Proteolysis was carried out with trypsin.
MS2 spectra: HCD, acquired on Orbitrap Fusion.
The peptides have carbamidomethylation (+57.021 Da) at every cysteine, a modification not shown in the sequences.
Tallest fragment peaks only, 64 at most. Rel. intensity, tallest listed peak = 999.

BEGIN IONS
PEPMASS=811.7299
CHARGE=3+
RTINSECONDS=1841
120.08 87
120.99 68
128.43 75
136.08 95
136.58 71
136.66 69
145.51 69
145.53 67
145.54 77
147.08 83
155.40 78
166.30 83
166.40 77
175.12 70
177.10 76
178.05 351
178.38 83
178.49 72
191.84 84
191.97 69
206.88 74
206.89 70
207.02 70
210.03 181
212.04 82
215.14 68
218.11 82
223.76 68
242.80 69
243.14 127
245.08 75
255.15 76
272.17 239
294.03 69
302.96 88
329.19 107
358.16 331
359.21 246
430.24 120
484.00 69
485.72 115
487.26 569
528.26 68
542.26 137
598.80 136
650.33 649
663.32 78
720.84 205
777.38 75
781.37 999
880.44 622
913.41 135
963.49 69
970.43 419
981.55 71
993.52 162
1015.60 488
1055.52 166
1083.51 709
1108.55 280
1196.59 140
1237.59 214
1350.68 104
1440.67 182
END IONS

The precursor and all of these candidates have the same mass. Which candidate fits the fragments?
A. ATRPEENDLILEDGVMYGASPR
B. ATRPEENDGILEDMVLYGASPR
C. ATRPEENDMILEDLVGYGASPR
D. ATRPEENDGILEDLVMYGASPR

The answer is D.

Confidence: 0.99
Peak labels:
781.37: y(7)
1083.51: b(10)
650.33: y(6)
880.44: y(8)
487.26: y(5)
970.43: b(9)
358.16: int(LED)
1108.55: y(10)
359.21: y(3)
272.17: y(2)
1237.59: y(11)
720.84: b(13)++
1440.67: b(13)
1055.52: a(10)
993.52: y(9)
1196.59: b(11)
542.26: b(10)++
598.80: b(11)++
913.41: b(8)
243.14: int(LE)
430.24: y(4)
485.72: b(9)++
329.19: b(3)
1350.68: y(12)
136.08: imm Y
663.32: b(12)++
255.15: y(2)-NH3
245.08: int(ED)
777.38: b(14)++
175.12: y(1)
215.14: int(LE-CO)